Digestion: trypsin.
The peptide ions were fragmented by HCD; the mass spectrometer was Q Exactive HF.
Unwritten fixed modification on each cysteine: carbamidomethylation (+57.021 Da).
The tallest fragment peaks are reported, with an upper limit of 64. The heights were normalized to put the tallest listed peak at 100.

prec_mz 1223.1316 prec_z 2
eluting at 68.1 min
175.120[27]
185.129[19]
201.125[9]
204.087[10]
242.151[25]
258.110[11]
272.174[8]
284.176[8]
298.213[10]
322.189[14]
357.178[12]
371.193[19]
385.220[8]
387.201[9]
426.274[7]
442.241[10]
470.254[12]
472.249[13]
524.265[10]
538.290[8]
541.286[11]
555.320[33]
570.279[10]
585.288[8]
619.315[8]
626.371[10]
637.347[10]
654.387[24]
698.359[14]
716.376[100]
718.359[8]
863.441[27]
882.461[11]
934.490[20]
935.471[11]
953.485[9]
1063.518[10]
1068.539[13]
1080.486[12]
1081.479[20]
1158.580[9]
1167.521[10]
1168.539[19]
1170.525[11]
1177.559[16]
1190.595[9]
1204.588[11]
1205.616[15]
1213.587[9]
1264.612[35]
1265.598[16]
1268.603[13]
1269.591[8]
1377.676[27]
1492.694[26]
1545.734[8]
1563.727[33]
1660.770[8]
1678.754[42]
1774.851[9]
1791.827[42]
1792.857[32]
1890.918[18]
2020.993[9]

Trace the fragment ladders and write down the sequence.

Charge 2+ and m/z 1223.1316 put the neutral mass of the precursor at 2444.249 Da.

y-ion ladder, read starting at the C-terminus, from H2O plus a proton (19.018):
y2 284.176: +265.158 = possibly H + K
y3 385.220: +101.044 = T
y4 472.249: +87.029 = S
y5 619.315: +147.066 = F
y6 716.376: +97.061 = P
y7 863.441: +147.065 = F
y8 934.490: +71.049 = A
y9 1063.518: +129.028 = E
y10 1177.559: +114.041 = N
y12 1377.676: +200.117 = possibly L/I + S, or T + V
y13 1492.694: +115.018 = D
y14 1563.727: +71.033 = A
y15 1678.754: +115.027 = D
y16 1791.827: +113.073 = L/I
From the final y ion to the full peptide (MH+): 653.43 = a stretch of undetermined residues

b fragments, read from the N-terminus, starting with one proton (1.007):
b2 185.129: +184.122 = possibly A + L/I
b3 298.213: +113.084 = L/I
b4 426.274: +128.061 = Q
b5 555.320: +129.046 = E
b6 654.387: +99.067 = V

So far the sequence reads [184.122 Da]LQEVLDAD[200.117 Da]NEAFPFST[265.158 Da], with masses in place of the unread parts. Each L may be isoleucine.

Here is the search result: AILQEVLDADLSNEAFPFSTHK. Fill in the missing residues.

Gap 184.122 -> AI (184.121)
Gap 200.117 -> LS (200.116)
Gap 265.158 -> HK (265.154)
Whole peptide: calculated 2444.222 Da, measured 2444.249.

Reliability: secure
Explained peaks: 716.376 y6 | 1678.754 y15 | 1791.827 y16 | 1264.612 y11 | 1563.727 y14 | 555.320 b5 | 1377.676 y12 | 863.441 y7 | 1492.694 y13 | 242.151 LQ internal | 654.387 b6 | 934.490 y8 | 185.129 b2 | 371.193 LQE internal | 1890.918 y17 | 1177.559 y10 | 698.359 y6-H2O | 472.249 y4 | 1068.539 b10 | 357.178 QEV internal | 258.110 QE internal | 298.213 b3 | 1063.518 y9 | 637.347 b6-NH3 | 201.125 LS internal | 1774.851 y16-NH3 | 538.290 b5-NH3 | 385.220 y3 | 1545.734 y14-H2O | 619.315 y5 | 1660.770 y15-H2O | 284.176 y2 | 426.274 b4